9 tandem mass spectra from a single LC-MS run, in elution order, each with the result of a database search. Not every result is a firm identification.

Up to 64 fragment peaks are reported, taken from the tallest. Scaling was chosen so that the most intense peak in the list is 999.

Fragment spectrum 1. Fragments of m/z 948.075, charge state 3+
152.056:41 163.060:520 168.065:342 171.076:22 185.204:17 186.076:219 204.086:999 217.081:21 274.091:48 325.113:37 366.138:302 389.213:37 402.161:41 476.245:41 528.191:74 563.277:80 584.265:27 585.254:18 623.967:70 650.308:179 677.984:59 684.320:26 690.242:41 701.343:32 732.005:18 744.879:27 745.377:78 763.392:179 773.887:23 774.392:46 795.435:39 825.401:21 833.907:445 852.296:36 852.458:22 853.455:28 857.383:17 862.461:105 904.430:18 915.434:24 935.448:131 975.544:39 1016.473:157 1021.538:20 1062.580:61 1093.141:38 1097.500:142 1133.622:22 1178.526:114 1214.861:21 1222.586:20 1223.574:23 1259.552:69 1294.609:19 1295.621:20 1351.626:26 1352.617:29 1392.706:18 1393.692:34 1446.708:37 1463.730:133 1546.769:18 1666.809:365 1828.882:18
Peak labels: 389.213 (y3 +NQK), 476.245 (y4 +S), 563.277 (y5 +S), 650.308 (y6 +S), 763.392 (y7 +L), 862.461 (y8 +V), 975.544 (y9 +L), 1062.580 (y10 +S), 1133.622 (y11 +A), 217.081 (b2 +SE), 402.161 (b4 +NA), 701.343 (b7 +SLV), 745.377 (y7-H2O), 584.265 (b6-H2O), 585.254 (b6-NH3), 684.320 (b7-NH3), 168.065 (HexNAc-2H2O oxonium), 186.076 (HexNAc-H2O oxonium), 204.086 (HexNAc oxonium), 366.138 (HexHexNAc oxonium), 528.191 (Hex2HexNAc oxonium), 623.967 (Y2+++), 677.984 (Y3+++), 732.005 (Y4+++), 833.907 (Y1++), 935.448 (Y2++), 1016.473 (Y3++), 1097.500 (Y4++), 1178.526 (Y5++), 1463.730 (Y0), 1666.809 (Y1)
Peptide: SENASLVLSSSNQK with an N-glycan of about 1378 Da, composition not settled
Confidence: 90%

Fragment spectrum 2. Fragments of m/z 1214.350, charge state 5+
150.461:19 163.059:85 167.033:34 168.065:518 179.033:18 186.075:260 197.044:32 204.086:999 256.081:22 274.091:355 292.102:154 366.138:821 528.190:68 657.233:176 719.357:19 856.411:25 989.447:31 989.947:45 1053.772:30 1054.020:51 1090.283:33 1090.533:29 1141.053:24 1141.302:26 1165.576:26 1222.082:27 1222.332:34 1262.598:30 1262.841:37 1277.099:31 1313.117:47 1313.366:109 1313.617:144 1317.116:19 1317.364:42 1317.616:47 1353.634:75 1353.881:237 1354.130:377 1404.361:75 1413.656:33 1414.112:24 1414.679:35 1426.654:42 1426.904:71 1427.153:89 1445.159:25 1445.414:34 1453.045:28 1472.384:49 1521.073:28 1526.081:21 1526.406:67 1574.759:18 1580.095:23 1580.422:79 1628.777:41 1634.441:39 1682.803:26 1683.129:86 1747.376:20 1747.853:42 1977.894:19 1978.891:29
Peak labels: none
Peptide: no reliable match

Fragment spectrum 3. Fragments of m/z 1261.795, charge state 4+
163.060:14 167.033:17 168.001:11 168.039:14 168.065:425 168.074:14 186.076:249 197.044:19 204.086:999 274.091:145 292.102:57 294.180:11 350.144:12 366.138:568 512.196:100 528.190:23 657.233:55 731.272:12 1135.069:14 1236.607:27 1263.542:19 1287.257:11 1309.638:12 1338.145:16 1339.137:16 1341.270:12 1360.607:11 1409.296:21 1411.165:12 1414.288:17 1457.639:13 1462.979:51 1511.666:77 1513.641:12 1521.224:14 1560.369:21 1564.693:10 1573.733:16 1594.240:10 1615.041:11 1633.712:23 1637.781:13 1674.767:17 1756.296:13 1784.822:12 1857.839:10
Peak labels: none
Peptide: none found

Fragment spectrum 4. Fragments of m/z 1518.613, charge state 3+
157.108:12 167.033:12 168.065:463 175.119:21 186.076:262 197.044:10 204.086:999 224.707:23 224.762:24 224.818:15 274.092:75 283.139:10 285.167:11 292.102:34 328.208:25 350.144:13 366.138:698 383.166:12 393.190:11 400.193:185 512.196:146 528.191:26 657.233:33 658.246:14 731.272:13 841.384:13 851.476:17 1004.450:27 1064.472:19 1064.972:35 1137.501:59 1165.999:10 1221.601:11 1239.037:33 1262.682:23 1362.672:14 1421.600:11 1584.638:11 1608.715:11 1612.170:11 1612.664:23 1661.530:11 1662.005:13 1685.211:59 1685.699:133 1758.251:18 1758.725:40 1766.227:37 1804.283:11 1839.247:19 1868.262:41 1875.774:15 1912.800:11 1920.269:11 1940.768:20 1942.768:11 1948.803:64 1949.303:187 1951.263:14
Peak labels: 175.119 (y1 +R), 393.190 (y3 +MS), 285.167 (b2 +RQ), 400.193 (b3 +D), 157.108 (y1-H2O), 383.166 (b3-NH3), 168.065 (HexNAc-2H2O oxonium), 186.076 (HexNAc-H2O oxonium), 204.086 (HexNAc oxonium), 274.092 (NeuAc-H2O oxonium), 292.102 (NeuAc oxonium), 366.138 (HexHexNAc oxonium), 512.196 (HexHexNAcFuc oxonium), 528.191 (Hex2HexNAc oxonium), 657.233 (HexHexNAcNeuAc oxonium), 1064.472 (Y1++), 1137.501 (Y1+Fuc++), 1239.037 (Y2+Fuc++), 1064.972 (Y1++ isotope)
Peptide: RQDPASWN(HexNAc6Hex6Fuc1NeuAc1)ETFAEMSR selected as M+1
Confidence: 90%

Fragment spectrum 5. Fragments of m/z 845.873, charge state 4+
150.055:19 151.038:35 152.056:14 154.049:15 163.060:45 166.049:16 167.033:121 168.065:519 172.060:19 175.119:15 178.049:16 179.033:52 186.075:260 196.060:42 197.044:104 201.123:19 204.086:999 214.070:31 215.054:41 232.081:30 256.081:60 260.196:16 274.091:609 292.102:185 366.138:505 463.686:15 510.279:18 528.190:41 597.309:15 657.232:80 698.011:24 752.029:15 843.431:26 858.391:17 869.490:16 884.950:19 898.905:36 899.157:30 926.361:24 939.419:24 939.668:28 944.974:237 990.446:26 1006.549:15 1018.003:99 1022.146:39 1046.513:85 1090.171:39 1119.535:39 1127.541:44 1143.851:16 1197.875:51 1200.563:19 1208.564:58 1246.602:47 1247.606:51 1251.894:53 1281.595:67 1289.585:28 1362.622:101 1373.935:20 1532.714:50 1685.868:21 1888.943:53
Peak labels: 260.196 (y2 +LK), 869.490 (y7), 1006.549 (y8 +H), 168.065 (HexNAc-2H2O oxonium), 186.075 (HexNAc-H2O oxonium), 204.086 (HexNAc oxonium), 274.091 (NeuAc-H2O oxonium), 292.102 (NeuAc oxonium), 366.138 (HexHexNAc oxonium), 528.190 (Hex2HexNAc oxonium), 657.232 (HexHexNAcNeuAc oxonium), 698.011 (Y2+++), 752.029 (Y3+++), 843.431 (Y0++), 944.974 (Y1++), 1018.003 (Y1+Fuc++), 1046.513 (Y2++), 1119.535 (Y2+Fuc++), 1127.541 (Y3++), 1208.564 (Y4++), 1289.585 (Y5++), 1685.868 (Y0), 1888.943 (Y1)
Peptide: YN(HexNAc3Hex4Fuc1NeuAc1)TSTLHHDIMLLK
Confidence: 90%

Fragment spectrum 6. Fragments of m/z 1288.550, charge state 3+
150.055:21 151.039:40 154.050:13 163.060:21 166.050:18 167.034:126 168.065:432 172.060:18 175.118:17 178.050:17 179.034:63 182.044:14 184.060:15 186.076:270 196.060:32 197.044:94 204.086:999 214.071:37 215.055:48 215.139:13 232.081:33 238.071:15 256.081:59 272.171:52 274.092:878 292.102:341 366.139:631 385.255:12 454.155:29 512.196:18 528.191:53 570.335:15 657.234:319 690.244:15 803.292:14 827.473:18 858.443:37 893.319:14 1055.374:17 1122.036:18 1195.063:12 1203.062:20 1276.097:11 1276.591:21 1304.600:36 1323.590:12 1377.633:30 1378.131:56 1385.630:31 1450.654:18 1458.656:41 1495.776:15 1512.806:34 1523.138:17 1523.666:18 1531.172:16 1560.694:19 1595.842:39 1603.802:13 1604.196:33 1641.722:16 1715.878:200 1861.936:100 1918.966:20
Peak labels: 175.118 (y1 +R), 272.171 (y2 +P), 385.255 (y3 +I), 570.335 (y5 +AN), 827.473 (y8 +GSL), 215.139 (b2 +IT), 168.065 (HexNAc-2H2O oxonium), 186.076 (HexNAc-H2O oxonium), 204.086 (HexNAc oxonium), 274.092 (NeuAc-H2O oxonium), 292.102 (NeuAc oxonium), 366.139 (HexHexNAc oxonium), 512.196 (HexHexNAcFuc oxonium), 528.191 (Hex2HexNAc oxonium), 657.234 (HexHexNAcNeuAc oxonium), 858.443 (Y1++), 1122.036 (Y4++), 1203.062 (Y5++), 1512.806 (Y0), 1715.878 (Y1), 1861.936 (Y1+Fuc), 1918.966 (Y2)
Peptide: ITDIEN(HexNAc4Hex5Fuc1NeuAc2)GSLANIPR
Confidence: 90%

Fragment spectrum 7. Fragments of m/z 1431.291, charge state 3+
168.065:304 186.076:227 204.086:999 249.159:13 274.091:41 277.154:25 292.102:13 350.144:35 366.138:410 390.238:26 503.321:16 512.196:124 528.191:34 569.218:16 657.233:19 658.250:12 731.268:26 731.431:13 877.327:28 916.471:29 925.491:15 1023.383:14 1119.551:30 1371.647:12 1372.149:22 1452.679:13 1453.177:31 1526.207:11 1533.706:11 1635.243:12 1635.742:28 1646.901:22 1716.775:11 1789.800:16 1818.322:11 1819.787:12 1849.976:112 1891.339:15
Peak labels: 916.471 (y9), 277.154 (b2 +YI), 390.238 (b3 +I), 503.321 (b4 +I), 731.431 (b6 +LD), 249.159 (a2), 168.065 (HexNAc-2H2O oxonium), 186.076 (HexNAc-H2O oxonium), 204.086 (HexNAc oxonium), 366.138 (HexHexNAc oxonium), 512.196 (HexHexNAcFuc oxonium), 528.191 (Hex2HexNAc oxonium), 925.491 (Y1++), 1646.901 (Y0), 1849.976 (Y1)
Peptide: YIIILDPAISGNETK plus an N-glycan near 2645 Da; its composition is open
Confidence: 90%

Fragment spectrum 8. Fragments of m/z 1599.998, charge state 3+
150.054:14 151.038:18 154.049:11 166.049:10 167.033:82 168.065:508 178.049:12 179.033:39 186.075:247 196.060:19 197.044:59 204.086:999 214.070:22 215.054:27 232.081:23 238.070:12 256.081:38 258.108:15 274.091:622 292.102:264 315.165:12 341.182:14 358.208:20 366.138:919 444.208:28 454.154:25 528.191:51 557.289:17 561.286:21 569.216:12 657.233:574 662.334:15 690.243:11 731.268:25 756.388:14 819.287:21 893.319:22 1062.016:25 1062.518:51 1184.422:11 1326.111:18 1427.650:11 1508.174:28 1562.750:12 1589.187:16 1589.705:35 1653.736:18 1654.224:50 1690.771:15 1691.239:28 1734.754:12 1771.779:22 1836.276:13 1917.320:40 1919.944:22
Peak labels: 358.208 (y3 +PNK), 315.165 (b3 +SVQ), 444.208 (b4 +E), 557.289 (b5 +I), 756.388 (b7 +QA), 1562.750 (b13), 341.182 (y3-NH3), 168.065 (HexNAc-2H2O oxonium), 186.075 (HexNAc-H2O oxonium), 204.086 (HexNAc oxonium), 274.091 (NeuAc-H2O oxonium), 292.102 (NeuAc oxonium), 366.138 (HexHexNAc oxonium), 528.191 (Hex2HexNAc oxonium), 657.233 (HexHexNAcNeuAc oxonium), 1062.016 (Y1++), 1919.944 (Y0), 258.108 (internal-QE), 1062.518 (Y1++ isotope)
Peptide: SVQEIQATFFYFTPNK, glycosylated (about 2878 Da of glycan, composition uncertain)
Confidence: 90%

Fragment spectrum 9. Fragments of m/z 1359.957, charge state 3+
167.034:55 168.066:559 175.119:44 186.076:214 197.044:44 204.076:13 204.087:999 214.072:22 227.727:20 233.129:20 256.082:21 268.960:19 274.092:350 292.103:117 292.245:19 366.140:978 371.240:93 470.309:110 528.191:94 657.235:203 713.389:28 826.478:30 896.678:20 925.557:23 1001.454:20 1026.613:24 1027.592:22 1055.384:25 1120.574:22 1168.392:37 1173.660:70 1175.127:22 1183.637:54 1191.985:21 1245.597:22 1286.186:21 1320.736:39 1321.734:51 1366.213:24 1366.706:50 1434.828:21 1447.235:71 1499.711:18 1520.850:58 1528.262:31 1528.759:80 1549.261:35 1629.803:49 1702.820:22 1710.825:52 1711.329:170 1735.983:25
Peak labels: 175.119 (y1 +R), 371.240 (y3 +PV), 470.309 (y4 +V), 713.389 (y6 +QD), 826.478 (y7 +L), 925.557 (y8 +V), 1173.660 (y10 +FT), 1320.736 (y11 +F), 1520.850 (y13 +SL), 1120.574 (b10-NH3), 168.066 (HexNAc-2H2O oxonium), 186.076 (HexNAc-H2O oxonium), 204.087 (HexNAc oxonium), 274.092 (NeuAc-H2O oxonium), 292.103 (NeuAc oxonium), 366.140 (HexHexNAc oxonium), 528.191 (Hex2HexNAc oxonium), 657.235 (HexHexNAcNeuAc oxonium), 1183.637 (Y1++), 1366.213 (Y3++), 1447.235 (Y4++), 1528.262 (Y5++), 1321.734 (y11 isotope), 1366.706 (Y3++ isotope), 1528.759 (Y5++ isotope)
Peptide: VSN(HexNAc4Hex5NeuAc1)QTLSLFFTVLQDVPVR selected as M+1
Confidence: 90%

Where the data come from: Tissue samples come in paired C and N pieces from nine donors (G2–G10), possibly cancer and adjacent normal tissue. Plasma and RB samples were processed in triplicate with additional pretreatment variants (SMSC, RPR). The digesting enzyme was trypsin. Precursor fragmentation: HCD.